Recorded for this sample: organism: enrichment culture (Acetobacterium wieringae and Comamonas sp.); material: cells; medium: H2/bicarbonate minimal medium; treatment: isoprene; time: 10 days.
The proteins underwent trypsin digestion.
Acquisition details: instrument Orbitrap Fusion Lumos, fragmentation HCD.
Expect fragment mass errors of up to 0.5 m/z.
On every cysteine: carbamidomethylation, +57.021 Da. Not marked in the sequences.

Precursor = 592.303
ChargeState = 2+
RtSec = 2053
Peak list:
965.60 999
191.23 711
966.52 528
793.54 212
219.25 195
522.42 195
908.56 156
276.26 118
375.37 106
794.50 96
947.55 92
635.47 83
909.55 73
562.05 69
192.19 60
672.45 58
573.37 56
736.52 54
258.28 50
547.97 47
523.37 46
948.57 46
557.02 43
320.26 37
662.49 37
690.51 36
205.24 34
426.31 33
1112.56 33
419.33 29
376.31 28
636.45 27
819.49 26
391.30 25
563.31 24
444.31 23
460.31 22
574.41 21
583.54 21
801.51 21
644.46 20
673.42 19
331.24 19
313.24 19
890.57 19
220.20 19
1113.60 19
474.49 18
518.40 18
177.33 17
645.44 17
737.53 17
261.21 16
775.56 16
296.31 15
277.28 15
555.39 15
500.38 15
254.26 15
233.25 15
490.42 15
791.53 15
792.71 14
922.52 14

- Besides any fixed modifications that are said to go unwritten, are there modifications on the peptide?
  None to report.

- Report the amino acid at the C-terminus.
  The residue is lysine (K).

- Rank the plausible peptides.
  AFGDGTIFVEK (prob. 0.99)

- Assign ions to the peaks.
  [(375.37, "y3"), (522.42, "y4"), (635.47, "y5"), (736.52, "y6"), (793.54, "y7"), (965.60, "y9"), (1112.56, "y10"), (557.02, "y10²⁺"), (219.25, "b2"), (391.30, "b4"), (662.49, "b7"), (947.55, "y9-H2O"), (191.23, "a2"), (276.26, "y2 or b3"), (908.56, "y8 or b9"), (583.54, "prec-H2O²⁺"), (376.31, "y3 M+1"), (523.37, "y4 M+1"), (636.45, "y5 M+1"), (737.53, "y6 M+1"), (794.50, "y7 M+1"), (966.52, "y9 M+1"), (1113.60, "y10 M+1")]

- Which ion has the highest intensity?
  The annotation at m/z 965.60 is y9, which stands for the last 9 residues (GDGTIFVEK), charge 1+.

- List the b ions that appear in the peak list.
  b2, b4 and b7.